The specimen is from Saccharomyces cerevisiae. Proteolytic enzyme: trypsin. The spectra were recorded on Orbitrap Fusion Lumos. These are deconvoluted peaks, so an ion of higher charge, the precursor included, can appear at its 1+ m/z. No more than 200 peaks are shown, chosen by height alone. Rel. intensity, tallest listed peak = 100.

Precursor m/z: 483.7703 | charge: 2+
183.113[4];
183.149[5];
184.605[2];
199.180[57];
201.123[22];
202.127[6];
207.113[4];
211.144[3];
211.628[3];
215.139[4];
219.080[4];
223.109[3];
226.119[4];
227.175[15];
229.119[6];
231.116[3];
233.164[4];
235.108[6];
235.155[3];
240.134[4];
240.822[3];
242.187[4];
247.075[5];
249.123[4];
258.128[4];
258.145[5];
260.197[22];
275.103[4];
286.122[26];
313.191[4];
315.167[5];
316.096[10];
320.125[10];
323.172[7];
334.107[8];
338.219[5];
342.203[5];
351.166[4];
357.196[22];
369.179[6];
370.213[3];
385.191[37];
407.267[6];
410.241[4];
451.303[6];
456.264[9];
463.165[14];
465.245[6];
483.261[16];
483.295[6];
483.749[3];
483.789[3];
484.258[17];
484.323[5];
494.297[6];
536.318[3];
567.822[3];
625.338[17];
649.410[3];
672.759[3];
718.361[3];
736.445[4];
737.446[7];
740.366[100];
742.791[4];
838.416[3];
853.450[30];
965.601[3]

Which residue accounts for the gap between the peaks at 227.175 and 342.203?
Spacing 115.028 -> aspartate (D), residue mass 115.027.

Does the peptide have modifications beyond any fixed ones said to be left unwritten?
No, none to report.

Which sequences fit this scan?
LLDMSFIK
Confidence: 99%

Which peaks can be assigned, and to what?
199.18 = a2 | 201.12 = internal LD-28 | 202.13 = internal LD-28 isotope | 207.11 = internal SF-28 | 219.08 = internal MS | 227.18 = b2 | 229.12 = internal LD | 235.11 = internal SF | 242.19 = y2-18 | 247.08 = internal DM | 260.20 = y2 | 316.10 = internal DMS-18 | 334.11 = internal DMS | 342.20 = b3 | 407.27 = y3 | 494.30 = y4 | 625.34 = y5 | 740.37 = y6 | 853.45 = y7

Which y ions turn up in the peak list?
y2, y3, y4, y5, y6 and y7.

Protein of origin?
ATP-dependent rRNA helicase SPB4 (SPB4, P25808), residues 177 to 184.

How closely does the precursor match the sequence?
Calculation gives m/z 483.7701, hence an error of +0.5 ppm.